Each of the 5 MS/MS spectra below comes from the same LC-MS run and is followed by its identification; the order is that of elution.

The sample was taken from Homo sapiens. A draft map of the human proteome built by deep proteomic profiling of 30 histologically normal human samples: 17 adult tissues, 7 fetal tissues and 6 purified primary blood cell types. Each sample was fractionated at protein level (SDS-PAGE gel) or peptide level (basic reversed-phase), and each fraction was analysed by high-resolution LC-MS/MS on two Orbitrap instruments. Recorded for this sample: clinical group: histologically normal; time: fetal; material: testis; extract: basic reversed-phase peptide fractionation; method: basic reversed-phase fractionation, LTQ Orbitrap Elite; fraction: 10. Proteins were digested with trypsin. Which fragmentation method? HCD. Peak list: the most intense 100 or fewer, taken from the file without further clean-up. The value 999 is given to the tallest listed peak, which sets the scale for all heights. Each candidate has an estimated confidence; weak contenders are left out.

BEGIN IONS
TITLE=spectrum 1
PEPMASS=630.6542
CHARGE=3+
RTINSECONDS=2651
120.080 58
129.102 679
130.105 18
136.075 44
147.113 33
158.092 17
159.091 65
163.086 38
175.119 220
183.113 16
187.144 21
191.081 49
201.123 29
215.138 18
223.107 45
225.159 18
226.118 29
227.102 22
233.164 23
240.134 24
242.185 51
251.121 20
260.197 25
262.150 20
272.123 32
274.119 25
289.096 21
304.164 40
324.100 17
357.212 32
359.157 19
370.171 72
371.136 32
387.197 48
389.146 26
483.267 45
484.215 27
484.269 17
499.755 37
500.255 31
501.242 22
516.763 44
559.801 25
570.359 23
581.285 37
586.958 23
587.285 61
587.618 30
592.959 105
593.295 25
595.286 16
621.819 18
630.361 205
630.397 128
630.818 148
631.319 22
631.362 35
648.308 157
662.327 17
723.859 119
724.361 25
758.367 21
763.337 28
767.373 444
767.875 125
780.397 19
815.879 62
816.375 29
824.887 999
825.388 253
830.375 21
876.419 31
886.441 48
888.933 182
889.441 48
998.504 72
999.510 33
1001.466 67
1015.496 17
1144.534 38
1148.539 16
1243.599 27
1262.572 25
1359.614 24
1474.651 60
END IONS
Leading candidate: LKDSWVERLDFNPDR, probability 99%
Formula: C84H128N24O26; Intensity explained: 59%; Order not fixed by the main ion series: W5-V6, P13-D14
Marked peaks: y_13++ = 824.887, y_12++ = 767.373, y_13++ isotope = 825.388, y_1 = 175.119, y_14++ = 888.933, y_5 = 648.308, y_12++ isotope = 767.875, y_11++ = 723.859, y_14+++ = 592.959, y_3-NH3 = 370.171, W immonium = 159.091, y_13-H2O++ = 815.879, F immonium = 120.080, b_2 = 242.185, y_3 = 387.197, y_14++ isotope = 889.441, y_8++ = 516.763, y_9-NH3 = 1144.534, y_9++ = 581.285, b_3 = 357.212, internal DSW-H2O = 371.136, y_7 = 876.419, y_13-H2O++ isotope = 816.375, y_6 = 763.337, y_4-NH3 = 484.215, y_10-NH3 = 1243.599, internal DSW = 389.146, y_14+++ isotope = 593.295, internal SW = 274.119, y_11++ isotope = 724.361, y_4 = 501.242, y_12-H2O++ = 758.367, y_4++ = 251.121, b_10++ = 621.819, b_2-NH3 = 225.159, y_8-NH3 = 1015.496, y_1-NH3 = 158.092

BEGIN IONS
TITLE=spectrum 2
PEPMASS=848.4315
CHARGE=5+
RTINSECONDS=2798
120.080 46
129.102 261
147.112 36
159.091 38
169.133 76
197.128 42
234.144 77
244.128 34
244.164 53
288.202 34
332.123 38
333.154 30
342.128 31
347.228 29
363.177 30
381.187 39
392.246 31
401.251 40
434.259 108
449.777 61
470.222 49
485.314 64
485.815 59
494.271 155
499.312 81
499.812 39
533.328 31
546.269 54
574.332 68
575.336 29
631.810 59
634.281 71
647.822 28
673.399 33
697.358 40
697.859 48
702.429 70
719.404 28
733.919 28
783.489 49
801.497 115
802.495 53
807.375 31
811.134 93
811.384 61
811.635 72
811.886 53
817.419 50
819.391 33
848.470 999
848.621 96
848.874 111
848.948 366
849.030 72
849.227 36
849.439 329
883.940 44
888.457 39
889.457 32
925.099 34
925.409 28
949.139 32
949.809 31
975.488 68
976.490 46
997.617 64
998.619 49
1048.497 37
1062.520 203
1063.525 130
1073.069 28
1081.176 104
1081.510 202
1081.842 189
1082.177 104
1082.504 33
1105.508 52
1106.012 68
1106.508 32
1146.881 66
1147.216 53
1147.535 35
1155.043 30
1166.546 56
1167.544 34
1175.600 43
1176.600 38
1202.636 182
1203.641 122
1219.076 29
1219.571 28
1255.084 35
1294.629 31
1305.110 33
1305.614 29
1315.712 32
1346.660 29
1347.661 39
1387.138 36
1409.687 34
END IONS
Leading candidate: KFNALKVPVPEDKYTAQVDAEEKEDVKSC(cam)AEWVSLSK, probability 99%
Formula: C188H297N47O62S; Intensity explained: 37%; Order not fixed by the main ion series: K1-L5, P10-K13, T15-A16, D19-K23, E24-D25, S28-E31
Marked peaks: y_1-H2O = 129.102, y_28+++ isotope = 1081.510, y_28+++ 2nd isotope = 1081.842, b_7 = 801.497, y_4 = 434.259, y_28+++ = 1081.176, y_28+++ 3rd isotope = 1082.177, b_9++ = 499.312, y_2 = 234.144, b_6 = 702.429, b_5 = 574.332, y_19++ isotope = 1106.012, b_9 = 997.617, b_8++ = 449.777, y_10 = 1166.546, b_7 isotope = 802.495, y_19++ = 1105.508, b_9 isotope = 998.619, internal PEDK = 470.222, b_7-H2O = 783.489, y_12++ isotope = 697.859, F immonium = 120.080, y_12++ = 697.358, b_7++ = 401.251, b_9++ isotope = 499.812, W immonium = 159.091, y_1 = 147.112, y_10 isotope = 1167.544, y_23++ = 1305.110, y_14++ = 819.391, y_19++ 2nd isotope = 1106.508, b_25+++ = 949.139, b_7-H2O++ = 392.246, internal PED = 342.128, y_11 = 1294.629, y_5 = 533.328, internal FNA = 333.154, y_20++ = 1155.043, y_23++ isotope = 1305.614, y_21++ = 1219.076, b_5 isotope = 575.336, y_3 = 347.228, y_21++ isotope = 1219.571, b_13++ = 733.919, y_6 = 719.404, y_11++ = 647.822

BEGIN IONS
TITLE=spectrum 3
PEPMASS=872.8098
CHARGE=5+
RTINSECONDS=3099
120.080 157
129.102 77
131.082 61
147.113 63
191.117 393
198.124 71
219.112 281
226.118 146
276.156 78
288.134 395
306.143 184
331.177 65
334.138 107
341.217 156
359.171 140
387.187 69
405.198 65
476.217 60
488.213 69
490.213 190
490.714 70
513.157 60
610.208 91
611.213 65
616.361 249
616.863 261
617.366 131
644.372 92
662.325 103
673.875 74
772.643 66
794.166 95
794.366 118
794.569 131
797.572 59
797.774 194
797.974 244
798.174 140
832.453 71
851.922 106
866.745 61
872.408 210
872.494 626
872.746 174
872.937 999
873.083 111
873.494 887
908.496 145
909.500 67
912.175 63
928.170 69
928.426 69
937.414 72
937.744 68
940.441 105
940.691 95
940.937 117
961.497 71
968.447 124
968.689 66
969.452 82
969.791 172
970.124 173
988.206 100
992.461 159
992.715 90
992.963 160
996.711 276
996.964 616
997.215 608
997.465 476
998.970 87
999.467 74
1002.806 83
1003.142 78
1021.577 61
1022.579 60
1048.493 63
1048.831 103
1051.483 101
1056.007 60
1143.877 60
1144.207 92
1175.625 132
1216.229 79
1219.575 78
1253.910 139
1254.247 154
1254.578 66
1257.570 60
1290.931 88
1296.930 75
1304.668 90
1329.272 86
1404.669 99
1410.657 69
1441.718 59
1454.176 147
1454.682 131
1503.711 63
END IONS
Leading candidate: AFSAPQNSESQAHVSGGGDDSSRPTVWYHETLEWLKEEK, probability 90%
Formula: C190H279N53O66; Intensity explained: 16%; Order not fixed by the main ion series: A1-F2, A4-S15, G16-Y28, T31-L32, W34-K36
Marked peaks: b_3-H2O = 288.134, a_2 = 191.117, b_2 = 219.112, b_3 = 306.143, F immonium = 120.080, b_4-H2O = 359.171, y_9 = 1175.625, y_24+++ = 940.441, y_10 = 1304.668, y_2 = 276.156, y_1-H2O = 129.102, y_6 = 832.453, y_7 = 961.497, y_3-H2O = 387.187, y_3 = 405.198, y_1 = 147.113, y_11 = 1441.718

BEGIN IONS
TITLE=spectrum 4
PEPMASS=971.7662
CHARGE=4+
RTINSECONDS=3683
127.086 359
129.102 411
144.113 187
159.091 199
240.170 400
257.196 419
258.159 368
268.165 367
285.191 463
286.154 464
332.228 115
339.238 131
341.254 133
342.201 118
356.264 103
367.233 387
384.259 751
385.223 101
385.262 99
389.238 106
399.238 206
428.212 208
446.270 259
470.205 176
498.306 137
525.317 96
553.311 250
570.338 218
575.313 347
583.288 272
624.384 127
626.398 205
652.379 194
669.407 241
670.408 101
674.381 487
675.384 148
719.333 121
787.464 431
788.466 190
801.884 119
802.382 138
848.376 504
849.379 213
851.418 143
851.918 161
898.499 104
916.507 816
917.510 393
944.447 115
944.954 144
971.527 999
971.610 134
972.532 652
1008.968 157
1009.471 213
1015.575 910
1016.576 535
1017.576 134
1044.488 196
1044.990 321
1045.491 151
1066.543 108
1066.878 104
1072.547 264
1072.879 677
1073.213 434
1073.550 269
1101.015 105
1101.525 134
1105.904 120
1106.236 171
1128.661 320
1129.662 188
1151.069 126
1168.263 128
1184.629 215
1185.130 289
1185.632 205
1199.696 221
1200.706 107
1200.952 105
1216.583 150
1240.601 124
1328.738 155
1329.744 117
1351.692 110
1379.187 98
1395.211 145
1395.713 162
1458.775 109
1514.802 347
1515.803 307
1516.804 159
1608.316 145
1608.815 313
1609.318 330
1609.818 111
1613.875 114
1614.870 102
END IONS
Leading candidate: (carb)-KLVWVPSDKSGFEPASLKEEVGEEAIVELVENGKK, probability 99%
Formula: C174H279N43O57; Intensity explained: 66%; Order not fixed by the main ion series: K1-L2, P6-E13, P14-E20, G22-E23, G33-K35
Marked peaks: y_9 = 1015.575, y_8 = 916.507, b_3 = 384.259, y_30+++ isotope = 1072.879, y_9 isotope = 1016.576, y_6 = 674.381, internal VW = 286.154, b_2 = 285.191, y_30+++ 2nd isotope = 1073.213, y_7 = 787.464, a_2 = 257.196, y_1-H2O = 129.102, y_8 isotope = 917.510, b_3-NH3 = 367.233, internal VW-CO = 258.159, b_2-NH3 = 268.165, y_14 = 1514.802, y_5 = 575.313, y_30++ 2nd isotope = 1609.318, y_10 = 1128.661, y_30++ isotope = 1608.815, y_14 isotope = 1515.803, y_22++ isotope = 1185.130, y_30+++ 3rd isotope = 1073.550, y_30+++ = 1072.547, y_4 = 446.270, b_4-NH3 = 553.311, b_5 = 669.407, y_11 = 1199.696, b_4 = 570.338, y_22++ = 1184.629, internal PSDK = 428.212, internal LVW = 399.238, y_22++ 2nd isotope = 1185.632, W immonium = 159.091, b_5-NH3 = 652.379, y_7 isotope = 788.466, y_10 isotope = 1129.662, a_1 = 144.113, y_14 2nd isotope = 1516.804, y_12 = 1328.738, y_6 isotope = 675.384, y_30++ = 1608.316, internal LVWV = 498.306, y_9 2nd isotope = 1017.576, internal IVE = 342.201, y_12 isotope = 1329.744, y_3 = 332.228, y_15 = 1613.875, y_30++ 3rd isotope = 1609.818, y_11 isotope = 1200.706, y_8-H2O = 898.499, a_3 = 356.264, y_15 isotope = 1614.870, b_5 isotope = 670.408, internal VWV = 385.223, b_3 isotope = 385.262

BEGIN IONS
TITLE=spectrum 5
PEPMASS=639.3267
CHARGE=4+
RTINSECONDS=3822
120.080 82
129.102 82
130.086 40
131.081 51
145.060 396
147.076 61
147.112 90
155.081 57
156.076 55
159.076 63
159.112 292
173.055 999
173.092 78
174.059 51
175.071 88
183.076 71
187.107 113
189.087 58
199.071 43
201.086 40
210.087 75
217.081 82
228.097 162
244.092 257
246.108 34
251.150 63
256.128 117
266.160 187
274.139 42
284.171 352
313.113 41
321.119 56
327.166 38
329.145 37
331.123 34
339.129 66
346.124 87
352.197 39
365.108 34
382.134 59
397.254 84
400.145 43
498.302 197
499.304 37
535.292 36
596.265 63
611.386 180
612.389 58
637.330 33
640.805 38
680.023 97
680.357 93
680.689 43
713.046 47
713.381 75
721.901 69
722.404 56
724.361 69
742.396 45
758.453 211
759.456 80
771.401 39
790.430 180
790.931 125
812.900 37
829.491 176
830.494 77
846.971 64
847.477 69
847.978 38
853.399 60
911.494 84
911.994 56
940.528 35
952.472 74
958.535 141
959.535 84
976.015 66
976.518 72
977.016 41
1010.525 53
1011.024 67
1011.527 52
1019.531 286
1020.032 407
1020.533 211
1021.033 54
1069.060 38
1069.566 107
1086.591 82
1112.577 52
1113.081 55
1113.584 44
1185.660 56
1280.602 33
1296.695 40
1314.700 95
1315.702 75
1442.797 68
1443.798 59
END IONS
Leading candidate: (carb)-EASSVSEELHKEVQEAFLTLHK, probability 99%
Formula: C111H176N30O39; Intensity explained: 90%; Order not fixed by the main ion series: none
Marked peaks: b_1 = 173.055, y_17++ isotope = 1020.032, a_1 = 145.060, y_2 = 284.171, internal SV-CO = 159.112, y_17++ = 1019.531, b_2 = 244.092, y_17++ 2nd isotope = 1020.533, y_6 = 758.453, y_4 = 498.302, y_2-H2O = 266.160, y_13++ = 790.430, y_5 = 611.386, y_7 = 829.491, internal ASS-H2O = 228.097, y_8 = 958.535, y_13++ isotope = 790.931, internal SSV-H2O = 256.128, internal SV = 187.107, y_9-NH3 = 1069.566, y_17+++ = 680.023, y_11 = 1314.700, y_17+++ isotope = 680.357, y_1 = 147.112, internal SS = 175.071, internal SEE = 346.124, y_3 = 397.254, y_15++ = 911.494, y_8 isotope = 959.535, y_1-H2O = 129.102, y_9 = 1086.591, F immonium = 120.080, internal SE = 217.081, y_6 isotope = 759.456, internal EA-CO = 173.092, y_7 isotope = 830.494, y_11 isotope = 1315.702, y_12-NH3++ = 713.381, y_16++ isotope = 976.518, internal EA-H2O = 183.076, y_14++ isotope = 847.477, y_12++ = 721.901, y_12 = 1442.797, y_17-H2O++ isotope = 1011.024, y_16++ = 976.015, y_14++ = 846.971, internal AS = 159.076, internal LH = 251.150, internal SS-CO = 147.076, y_12 isotope = 1443.798, y_5 isotope = 612.389, internal SE-CO = 189.087, y_12++ isotope = 722.404, y_15++ isotope = 911.994, y_10 = 1185.660, y_19++ isotope = 1113.081, y_17++ 3rd isotope = 1021.033, y_17-H2O++ = 1010.525, y_19++ = 1112.577, y_17-H2O++ 2nd isotope = 1011.527, b_1 isotope = 174.059, internal AS-CO = 131.081, y_18+++ = 713.046, y_19++ 2nd isotope = 1113.584, b_4-H2O = 400.145, internal SE-H2O = 199.071, y_17+++ 2nd isotope = 680.689, internal SSV = 274.139, y_16++ 2nd isotope = 977.016, b_3-H2O = 313.113, internal EA = 201.086, y_11-H2O = 1296.695, y_1-NH3 = 130.086, internal TLH = 352.197, y_18++ = 1069.060, y_14++ 2nd isotope = 847.978, y_4 isotope = 499.304, internal QEA = 329.145, y_8-H2O = 940.528, b_3 = 331.123, internal ASS = 246.108